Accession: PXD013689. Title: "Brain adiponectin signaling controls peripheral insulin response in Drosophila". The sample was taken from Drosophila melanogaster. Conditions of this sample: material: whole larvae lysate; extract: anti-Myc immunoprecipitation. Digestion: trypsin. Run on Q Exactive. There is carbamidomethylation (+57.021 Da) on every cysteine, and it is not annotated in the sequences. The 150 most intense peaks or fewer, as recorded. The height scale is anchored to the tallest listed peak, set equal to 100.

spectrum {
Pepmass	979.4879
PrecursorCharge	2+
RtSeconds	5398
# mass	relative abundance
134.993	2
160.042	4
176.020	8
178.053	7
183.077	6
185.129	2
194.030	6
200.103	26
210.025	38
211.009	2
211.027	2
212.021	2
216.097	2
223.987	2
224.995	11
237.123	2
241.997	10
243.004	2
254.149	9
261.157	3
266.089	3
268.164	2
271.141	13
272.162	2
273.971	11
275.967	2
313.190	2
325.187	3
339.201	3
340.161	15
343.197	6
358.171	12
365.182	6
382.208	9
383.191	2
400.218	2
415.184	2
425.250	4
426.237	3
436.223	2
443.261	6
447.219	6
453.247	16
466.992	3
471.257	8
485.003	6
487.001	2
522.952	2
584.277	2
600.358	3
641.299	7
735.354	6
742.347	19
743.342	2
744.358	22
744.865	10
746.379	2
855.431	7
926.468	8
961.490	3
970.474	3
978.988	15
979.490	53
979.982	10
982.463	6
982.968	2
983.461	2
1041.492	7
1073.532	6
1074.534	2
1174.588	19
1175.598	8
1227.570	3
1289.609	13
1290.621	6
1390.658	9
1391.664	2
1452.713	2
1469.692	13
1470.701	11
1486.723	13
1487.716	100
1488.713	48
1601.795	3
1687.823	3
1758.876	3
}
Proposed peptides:
1) AQASLPTN[+0.9840]TFAITGHGENK, 99%
Mods: deamidation on N8 | Formula: C84H132N24O30 | Calculated monoisotopic mass: 1956.9541 Da | Precursor error: +3.6 ppm | Explained intensity: 61% | Bonds covered: 15 of 18 | Species: Drosophila melanogaster | Measured neutral mass: 1956.961 Da | Stretches of unproven order: A1-Q2, G16-E17, N18-K19
Peak labels: 183.08 [b_2-NH3]; 185.13 [int(AI)]; 200.10 [b_2]; 254.15 [int(ASL-H2O)]; 261.16 [y_2]; 271.14 [b_3]; 272.16 [int(ASL)]; 340.16 [b_4-H2O]; 343.20 [int(AITG)]; 358.17 [b_4]; 400.22 [int(QASL)]; 415.18 [int(PTN[+0.9840]T)]; 443.26 [a_5]; 447.22 [y_4]; 453.25 [b_5-H2O]; 471.26 [b_5]; 584.28 [y_5]; 641.30 [y_6]; 735.35 [y_14-H2O^2+]; 742.35 [y_7]; 744.36 [y_14^2+]; 744.87 [y_14^2+ iso1]; 855.43 [y_8]; 926.47 [y_9]; 970.47 [precursor-H2O^2+]; 1073.53 [y_10]; 1074.53 [y_10 iso1]; 1174.59 [y_11]; 1175.60 [y_11 iso1]; 1289.61 [y_12]; 1290.62 [y_12 iso1]; 1390.66 [y_13]; 1391.66 [y_13 iso1]; 1469.69 [y_14-H2O]; 1470.70 [y_14-H2O iso1]; 1487.72 [y_14]; 1488.71 [y_14 iso1]; 1687.82 [y_16]; 1758.88 [y_17]